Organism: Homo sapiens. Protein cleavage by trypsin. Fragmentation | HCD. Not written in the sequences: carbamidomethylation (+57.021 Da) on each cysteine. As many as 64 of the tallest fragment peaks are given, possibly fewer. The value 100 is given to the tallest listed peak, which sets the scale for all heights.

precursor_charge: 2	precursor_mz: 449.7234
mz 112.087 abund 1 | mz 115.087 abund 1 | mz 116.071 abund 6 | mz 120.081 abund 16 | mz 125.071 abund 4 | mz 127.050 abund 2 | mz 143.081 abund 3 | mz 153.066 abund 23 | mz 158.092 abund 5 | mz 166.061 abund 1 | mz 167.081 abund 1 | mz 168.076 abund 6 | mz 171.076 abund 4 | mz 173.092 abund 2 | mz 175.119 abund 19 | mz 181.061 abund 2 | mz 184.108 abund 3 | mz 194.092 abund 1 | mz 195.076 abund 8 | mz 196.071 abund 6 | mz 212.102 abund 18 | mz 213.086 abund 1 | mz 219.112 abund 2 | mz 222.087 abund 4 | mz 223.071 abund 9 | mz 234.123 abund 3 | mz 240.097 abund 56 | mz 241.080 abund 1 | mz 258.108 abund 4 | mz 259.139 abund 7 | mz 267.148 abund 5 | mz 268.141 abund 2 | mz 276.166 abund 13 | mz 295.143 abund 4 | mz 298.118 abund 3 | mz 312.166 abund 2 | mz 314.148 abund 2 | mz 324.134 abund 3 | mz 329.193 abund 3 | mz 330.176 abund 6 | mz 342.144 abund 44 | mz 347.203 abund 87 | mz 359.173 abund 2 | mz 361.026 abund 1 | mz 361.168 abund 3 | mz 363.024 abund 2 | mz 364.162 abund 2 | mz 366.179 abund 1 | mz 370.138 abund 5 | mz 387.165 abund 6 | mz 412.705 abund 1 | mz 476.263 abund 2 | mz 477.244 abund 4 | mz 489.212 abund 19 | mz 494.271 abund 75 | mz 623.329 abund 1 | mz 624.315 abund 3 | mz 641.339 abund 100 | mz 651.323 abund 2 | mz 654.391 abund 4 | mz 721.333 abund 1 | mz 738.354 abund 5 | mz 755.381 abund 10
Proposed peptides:
1) (ac)-TNFFATR | confident, 99%
PTMs: acetylation on the N-terminus
Elemental formula: C41H59N11O12
Precursor error: -2.5 ppm
Backbone bonds with an ion: 6 of 6
Protein match: Carbonyl reductase [NADPH] 3 (CBR3, O75828)
Organism: Homo sapiens
Fragment matches: [(112.09, "immonium R-NH3"), (116.07, "a1"), (120.08, "immonium F"), (158.09, "y1-NH3"), (173.09, "internal-AT"), (175.12, "y1"), (219.11, "internal-FA"), (240.10, "b2-H2O"), (241.08, "b2-NH3"), (258.11, "b2"), (259.14, "y2-NH3"), (267.15, "internal-FF-CO"), (276.17, "y2"), (295.14, "internal-FF"), (312.17, "y5-H2O++"), (329.19, "y3-H2O"), (330.18, "y3-NH3"), (347.20, "y3"), (366.18, "internal-FFA"), (387.17, "b3-H2O"), (476.26, "y4-H2O"), (477.24, "y4-NH3"), (494.27, "y4"), (623.33, "y5-H2O"), (624.32, "y5-NH3"), (641.34, "y5"), (738.35, "y6-NH3"), (755.38, "y6")]